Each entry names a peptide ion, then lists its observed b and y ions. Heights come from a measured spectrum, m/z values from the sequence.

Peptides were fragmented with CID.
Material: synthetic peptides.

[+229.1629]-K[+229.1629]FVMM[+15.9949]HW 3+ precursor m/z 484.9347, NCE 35
417.286 : 100 (b(3)++)
624.854 : 88 (b(6)++)
556.324 : 62 (b(5)++)
205.097 : 28 (y(1))
342.156 : 10 (y(2))
294.218 : 5 (b(1)++)
367.752 : 5 (b(2)++)
1111.641 : 2 (b(5))
482.806 : 1 (b(4)++)

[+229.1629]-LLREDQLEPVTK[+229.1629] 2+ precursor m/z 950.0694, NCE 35
856.509 : 100 (b(5))
673.445 : 89 (y(4))
1226.694 : 86 (b(8))
1043.630 : 38 (y(7))
477.323 : 19 (y(2))
376.276 : 16 (y(1))
1422.815 : 15 (b(10))
1097.652 : 13 (b(7))
802.487 : 9 (y(5))
915.571 : 7 (y(6))
1158.657 : 7 (y(8))
1523.863 : 7 (b(11))
741.482 : 6 (b(4))
1287.699 : 6 (y(9))
612.439 : 5 (b(3))
613.851 : 5 (b(8)++)
984.568 : 5 (b(6))
343.254 : 3 (b(1))
456.338 : 3 (b(2))
576.392 : 3 (y(3))
662.377 : 3 (b(9)++)
711.911 : 3 (b(10)++)
778.946 : 3 (y(11)++)
762.435 : 2 (b(11)++)
1323.747 : 2 (b(9))
1556.885 : 2 (y(11))
1443.800 : 1 (y(10))

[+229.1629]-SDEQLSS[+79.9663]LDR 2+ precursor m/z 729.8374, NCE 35
689.330 : 100 (b(4))
432.229 : 68 (b(2))
802.414 : 34 (b(5))
657.260 : 30 (y(5))
403.230 : 26 (y(3))
561.272 : 26 (b(3))
1284.556 : 23 (b(9))
889.446 : 13 (b(6))
1027.446 : 13 (y(8))
570.228 : 12 (y(4))
1169.529 : 12 (b(8))
317.202 : 9 (b(1))
290.146 : 8 (y(2))
770.344 : 8 (y(6))
571.740 : 4 (y(9)++)
449.705 : 3 (y(7)++)
329.134 : 2 (y(5)++)
385.676 : 2 (y(6)++)
514.226 : 2 (y(8)++)
898.403 : 2 (y(7))
1056.445 : 1 (b(7))
1142.473 : 1 (y(9))

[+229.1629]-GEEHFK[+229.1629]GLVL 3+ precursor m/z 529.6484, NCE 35
453.305 : 100 (y(6)++)
415.206 : 61 (b(5)++)
416.234 : 23 (b(2))
341.672 : 16 (b(4)++)
593.835 : 11 (b(6)++)
678.887 : 11 (b(8)++)
521.834 : 7 (y(7)++)
682.336 : 7 (b(4))
545.277 : 6 (b(3))
586.355 : 5 (y(8)++)
758.534 : 5 (y(5))
622.345 : 4 (b(7)++)
905.602 : 4 (y(6))
231.170 : 3 (y(2))
401.276 : 3 (y(4))
728.422 : 3 (b(9)++)
829.404 : 3 (b(5))
344.254 : 2 (y(3))
287.192 : 1 (b(1))

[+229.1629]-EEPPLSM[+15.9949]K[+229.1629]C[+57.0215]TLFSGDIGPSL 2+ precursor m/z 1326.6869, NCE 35
1084.044 : 100 (b(15)++)
1140.586 : 34 (b(16)++)
488.255 : 26 (b(2))
1169.097 : 26 (b(17)++)
954.504 : 9 (b(12)++)
1083.063 : 9 (y(18)++)
795.445 : 6 (b(5))
880.970 : 6 (b(11)++)
998.020 : 6 (b(13)++)
1261.140 : 6 (b(19)++)
882.477 : 4 (b(6))
1026.531 : 4 (b(14)++)
585.308 : 2 (b(3))
824.428 : 2 (b(10)++)
892.441 : 2 (y(9))
1623.861 : 2 (y(13))
1760.933 : 2 (b(11))
1908.001 : 2 (b(12))

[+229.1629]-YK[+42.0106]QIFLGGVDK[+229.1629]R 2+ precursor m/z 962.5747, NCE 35
1392.772 : 100 (b(10))
532.377 : 94 (y(2))
691.398 : 30 (b(3))
804.482 : 28 (b(4))
1064.634 : 28 (b(6))
1120.668 : 25 (y(8))
860.515 : 24 (y(6))
563.339 : 13 (b(2))
951.550 : 13 (b(5))
1233.752 : 13 (y(9))
875.519 : 11 (b(11)++)
1121.656 : 11 (b(7))
1277.745 : 9 (b(9))
1531.916 : 9 (y(11))
803.494 : 8 (y(5))
973.599 : 8 (y(7))
1361.810 : 8 (y(10))
1750.030 : 8 (b(11))
1178.677 : 6 (b(8))
393.234 : 5 (b(1))
647.404 : 5 (y(3))
766.462 : 4 (y(11)++)
696.890 : 2 (b(10)++)
746.472 : 2 (y(4))
617.379 : 1 (y(9)++)

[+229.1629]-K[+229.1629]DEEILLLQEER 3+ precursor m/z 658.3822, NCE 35
351.731 : 100 (b(2)++)
593.858 : 88 (b(6)++)
835.492 : 79 (b(10)++)
480.774 : 73 (b(4)++)
650.400 : 68 (b(7)++)
537.316 : 52 (b(5)++)
900.515 : 47 (y(7))
304.162 : 46 (y(2))
770.971 : 44 (b(9)++)
706.942 : 32 (b(8)++)
787.431 : 29 (y(6))
674.347 : 26 (y(5))
900.014 : 26 (b(11)++)
1271.684 : 23 (y(10))
416.252 : 21 (b(3)++)
1013.599 : 18 (y(8))
561.263 : 9 (y(4))
636.346 : 9 (y(10)++)
1299.792 : 7 (b(7))
433.204 : 6 (y(3))
1142.642 : 6 (y(9))
960.540 : 5 (b(4))
1073.624 : 5 (b(5))
1186.708 : 5 (b(6))
702.455 : 4 (b(2))
1412.876 : 3 (b(8))
294.218 : 2 (b(1)++)
831.498 : 2 (b(3))
1386.711 : 2 (y(11))
587.428 : 1 (b(1))

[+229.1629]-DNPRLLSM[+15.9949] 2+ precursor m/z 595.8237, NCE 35
345.197 : 100 (b(1))
513.301 : 84 (b(7)++)
846.450 : 72 (y(7))
459.240 : 42 (b(2))
732.407 : 34 (y(6))
356.701 : 25 (b(4)++)
469.785 : 23 (b(6)++)
253.085 : 15 (y(2))
413.243 : 10 (b(5)++)
1025.594 : 8 (b(7))
366.169 : 7 (y(3))
479.253 : 7 (y(4))
938.562 : 7 (b(6))
712.394 : 6 (b(4))
825.478 : 6 (b(5))
556.293 : 5 (b(3))
635.354 : 3 (y(5))

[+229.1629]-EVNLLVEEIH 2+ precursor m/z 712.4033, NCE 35
1268.730 : 100 (b(9))
1155.646 : 76 (b(8))
798.492 : 70 (b(5))
897.561 : 62 (b(6))
685.408 : 34 (b(4))
1026.603 : 27 (b(7))
269.161 : 15 (y(2))
527.246 : 14 (y(4))
572.324 : 10 (b(3))
626.314 : 10 (y(5))
359.213 : 7 (b(1))
398.203 : 7 (y(3))
458.281 : 5 (b(2))
739.398 : 3 (y(6))
852.483 : 3 (y(7))
966.525 : 2 (y(8))
1065.594 : 2 (y(9))

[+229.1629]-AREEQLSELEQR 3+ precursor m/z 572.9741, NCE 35
707.872 : 100 (b(10)++)
708.857 : 86 (y(11)++)
303.178 : 52 (y(2))
586.351 : 44 (b(3))
643.351 : 29 (b(9)++)
761.379 : 22 (y(6))
545.304 : 17 (y(4))
358.200 : 16 (b(4)++)
771.902 : 14 (b(11)++)
422.230 : 9 (b(5)++)
522.288 : 8 (b(7)++)
674.347 : 7 (y(5))
874.463 : 7 (y(7))
478.772 : 6 (b(6)++)
1002.521 : 5 (y(8))
293.679 : 4 (b(3)++)
432.220 : 4 (y(3))
175.119 : 3 (y(1))
715.394 : 3 (b(4))
1172.611 : 3 (b(8))
229.158 : 2 (b(2)++)
843.452 : 2 (b(5))
956.536 : 2 (b(6))
1131.564 : 2 (y(9))
301.207 : 1 (b(1))
381.193 : 1 (y(6)++)
457.308 : 1 (b(2))
1043.568 : 1 (b(7))

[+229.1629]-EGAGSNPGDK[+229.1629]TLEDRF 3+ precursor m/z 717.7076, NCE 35
915.468 : 100 (b(14)++)
569.327 : 86 (y(7)++)
857.954 : 60 (b(13)++)
1014.469 : 47 (b(9))
322.187 : 30 (y(2))
745.368 : 29 (b(6))
896.955 : 26 (y(15)++)
437.214 : 21 (y(3))
686.367 : 18 (b(10)++)
793.433 : 15 (b(12)++)
703.878 : 14 (y(10)++)
736.891 : 10 (b(11)++)
359.213 : 8 (b(1))
487.271 : 8 (b(3))
631.325 : 8 (b(5))
780.389 : 7 (y(6))
832.926 : 7 (y(13)++)
544.293 : 5 (b(4))
416.234 : 4 (b(2))
679.341 : 4 (y(5))
868.444 : 4 (y(14)++)
1137.646 : 4 (y(7))
566.257 : 3 (y(4))
626.840 : 3 (y(8)++)
804.415 : 3 (y(12)++)
899.442 : 3 (b(8))
760.899 : 1 (y(11)++)
842.421 : 1 (b(7))
1406.748 : 1 (y(10))